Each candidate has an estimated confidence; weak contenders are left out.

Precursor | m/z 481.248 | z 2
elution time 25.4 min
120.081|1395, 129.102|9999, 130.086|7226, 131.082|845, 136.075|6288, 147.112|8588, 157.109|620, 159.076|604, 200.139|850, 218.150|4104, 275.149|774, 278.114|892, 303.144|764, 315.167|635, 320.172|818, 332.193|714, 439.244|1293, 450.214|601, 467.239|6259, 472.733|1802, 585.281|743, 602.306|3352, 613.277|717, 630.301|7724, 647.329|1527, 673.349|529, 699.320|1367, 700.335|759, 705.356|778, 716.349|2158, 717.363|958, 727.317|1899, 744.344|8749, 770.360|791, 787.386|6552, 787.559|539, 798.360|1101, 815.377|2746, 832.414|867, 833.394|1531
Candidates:
  RYFYNAK (0.99)
Modified residues: none | Bond coverage: 5 of 6 | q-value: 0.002 | Peptide ends: one end was not made by the enzyme
Marked peaks: 147.112 [y1 +K], 218.150 [y2 +A], 332.193 [y3 +N], 320.172 [b2 +RY], 467.239 [b3 +F], 630.301 [b4 +Y], 744.344 [b5 +N], 815.377 [b6 +A], 129.102 [y1-H2O], 130.086 [y1-NH3], 200.139 [y2-H2O], 315.167 [y3-NH3], 303.144 [b2-NH3], 450.214 [b3-NH3], 613.277 [b4-NH3], 727.317 [b5-NH3], 798.360 [b6-NH3], 439.244 [a3], 602.306 [a4], 716.349 [a5], 787.386 [a6], 472.733 [precursor-NH3++], 278.114 [internal-YN], 120.081 [imm F], 136.075 [imm Y]

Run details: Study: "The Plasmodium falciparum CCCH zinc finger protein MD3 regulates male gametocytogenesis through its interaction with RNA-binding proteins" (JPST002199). Sample details: organism: Plasmodium falciparum. Peptides were generated by digestion with trypsin. For these spectra the fragmentation method was HCD.